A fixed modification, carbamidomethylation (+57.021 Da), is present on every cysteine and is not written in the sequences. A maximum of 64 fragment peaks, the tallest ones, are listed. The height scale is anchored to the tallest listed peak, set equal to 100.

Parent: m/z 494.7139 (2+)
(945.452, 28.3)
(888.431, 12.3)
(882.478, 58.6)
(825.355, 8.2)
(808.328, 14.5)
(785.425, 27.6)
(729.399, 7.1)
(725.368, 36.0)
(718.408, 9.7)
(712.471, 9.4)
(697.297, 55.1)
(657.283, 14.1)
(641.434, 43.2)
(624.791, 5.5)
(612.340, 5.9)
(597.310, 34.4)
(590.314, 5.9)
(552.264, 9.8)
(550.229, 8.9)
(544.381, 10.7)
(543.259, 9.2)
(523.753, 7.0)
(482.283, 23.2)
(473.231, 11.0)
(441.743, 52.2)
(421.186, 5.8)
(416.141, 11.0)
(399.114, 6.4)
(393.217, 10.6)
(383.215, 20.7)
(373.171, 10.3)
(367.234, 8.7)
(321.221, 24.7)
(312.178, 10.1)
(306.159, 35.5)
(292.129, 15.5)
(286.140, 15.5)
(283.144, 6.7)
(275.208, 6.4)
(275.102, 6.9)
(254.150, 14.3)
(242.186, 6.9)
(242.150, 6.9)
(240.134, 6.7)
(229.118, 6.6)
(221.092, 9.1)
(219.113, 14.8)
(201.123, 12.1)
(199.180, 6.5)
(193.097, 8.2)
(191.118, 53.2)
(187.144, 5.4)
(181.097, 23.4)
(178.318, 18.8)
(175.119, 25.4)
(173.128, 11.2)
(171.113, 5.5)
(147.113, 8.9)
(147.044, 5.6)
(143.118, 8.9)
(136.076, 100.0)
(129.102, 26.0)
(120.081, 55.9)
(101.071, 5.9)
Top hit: YQFEDMR
Match probability: 0.99
Modifications: none
Elemental formula: C43H61N11O14S
Calculated monoisotopic mass: 987.4120 Da
Precursor error: +1.2 ppm
Explained intensity: 29%
Cleavages seen: 6 of 6
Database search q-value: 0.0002
Measured neutral mass: 987.413 Da
Fragment annotation: imm(Q) at 101.071, imm(F) at 120.081, imm(Y) at 136.076, y1 at 175.119, b2-NH3 at 275.102, b2 at 292.129, y2 at 306.159, y3 at 421.186, y4 at 550.229, y5 at 697.297, y6-NH3 at 808.328, y6 at 825.355
Likely co-fragmented peptide: AFYGTGYQDVAHR/3 at m/z 495.57, with b2 at 219.113, y2 at 312.178, y3 at 383.215, y4 at 482.283, y5 at 597.310, y6 at 725.368, y7 at 888.431, y8 at 945.452

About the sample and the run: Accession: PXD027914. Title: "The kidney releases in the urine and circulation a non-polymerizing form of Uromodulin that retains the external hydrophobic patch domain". Recorded for this sample: organism: Homo sapiens; method: Orbitrap Fusion Lumos, trypsin digest, EThcD. The digesting enzyme was trypsin. Peptides were fragmented with HCD.